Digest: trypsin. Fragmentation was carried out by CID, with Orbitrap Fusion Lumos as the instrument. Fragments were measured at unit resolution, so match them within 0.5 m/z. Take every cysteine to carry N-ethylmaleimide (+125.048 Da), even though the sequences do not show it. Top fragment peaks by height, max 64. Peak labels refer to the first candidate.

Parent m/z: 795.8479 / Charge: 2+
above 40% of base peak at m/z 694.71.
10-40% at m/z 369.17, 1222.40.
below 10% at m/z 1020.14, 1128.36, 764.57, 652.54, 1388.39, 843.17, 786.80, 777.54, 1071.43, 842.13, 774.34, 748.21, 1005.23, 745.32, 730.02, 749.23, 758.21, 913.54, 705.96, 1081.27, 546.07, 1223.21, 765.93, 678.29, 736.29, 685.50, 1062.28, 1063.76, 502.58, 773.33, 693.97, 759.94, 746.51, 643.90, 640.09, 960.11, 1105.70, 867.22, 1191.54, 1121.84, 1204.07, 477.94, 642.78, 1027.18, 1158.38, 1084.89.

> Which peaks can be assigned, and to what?
y3 +PPR 369.17 | y8 1071.43 | y9 +G 1128.36 | y11^2 +PY 694.71 | b6 748.21 | b10 1222.40 | parent-18^2 786.80 | b10 iso1 1223.21

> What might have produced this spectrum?
TTPYGCPDFDPPR
Certainty: confident
Alternatives: none close

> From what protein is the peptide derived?
Mucin-2 (Muc2, Q80Z19), residues 3808 to 3820.

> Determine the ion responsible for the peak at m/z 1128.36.
The m/z 1128.36 peak is y9, meaning the last 9 residues (GCPDFDPPR), charge 1+.

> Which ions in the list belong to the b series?
b6 and b10.